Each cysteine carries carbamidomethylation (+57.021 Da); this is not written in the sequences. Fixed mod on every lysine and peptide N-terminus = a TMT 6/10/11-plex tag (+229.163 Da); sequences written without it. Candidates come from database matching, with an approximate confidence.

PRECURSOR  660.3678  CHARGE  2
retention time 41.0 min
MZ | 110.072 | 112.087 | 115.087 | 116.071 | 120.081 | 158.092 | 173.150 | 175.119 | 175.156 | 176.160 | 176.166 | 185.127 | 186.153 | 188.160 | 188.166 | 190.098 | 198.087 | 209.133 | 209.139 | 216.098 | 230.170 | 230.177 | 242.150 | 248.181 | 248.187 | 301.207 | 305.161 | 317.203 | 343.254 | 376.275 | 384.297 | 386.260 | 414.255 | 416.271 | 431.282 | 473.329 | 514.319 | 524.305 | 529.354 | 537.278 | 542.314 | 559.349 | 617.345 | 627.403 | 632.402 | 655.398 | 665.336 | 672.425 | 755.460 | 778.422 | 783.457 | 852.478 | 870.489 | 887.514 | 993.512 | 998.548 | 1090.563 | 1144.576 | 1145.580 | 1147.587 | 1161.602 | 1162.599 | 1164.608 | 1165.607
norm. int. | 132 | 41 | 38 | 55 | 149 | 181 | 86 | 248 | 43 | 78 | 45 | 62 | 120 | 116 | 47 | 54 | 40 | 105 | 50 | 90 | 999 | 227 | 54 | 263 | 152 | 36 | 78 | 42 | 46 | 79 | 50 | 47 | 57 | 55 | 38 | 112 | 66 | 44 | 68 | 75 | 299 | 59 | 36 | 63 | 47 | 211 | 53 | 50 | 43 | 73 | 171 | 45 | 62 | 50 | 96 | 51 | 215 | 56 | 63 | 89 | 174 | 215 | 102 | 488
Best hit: PSQLQSQFR (very high, 99%)
Calculated mass: 1318.7196 Da | Share of listed intensity explained: 44% | Bond coverage: 8 of 8 | From protein: Superkiller complex protein 2 (SKIC2, Q15477) | Location: 737-745 | Residues the ladder does not order: none
Assigned peaks: 112.087: imm. R-NH3; 120.081: imm. F; 158.092: y1-NH3; 175.119: y1; 230.170: tag ion; 305.161: y2-NH3; 386.260: a2; 414.255: b2; 514.319: a3; 524.305: b3-H2O; 537.278: y4; 542.314: b3; 627.403: a4; 655.398: b4; 665.336: y5; 755.460: a5; 778.422: y6; 783.457: b5; 852.478: b6-H2O; 870.489: b6; 993.512: y8; 998.548: b7

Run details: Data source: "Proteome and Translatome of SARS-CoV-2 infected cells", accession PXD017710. The sample originates from Homo sapiens. For digestion, trypsin was used. These are HCD spectra acquired on Q Exactive HF.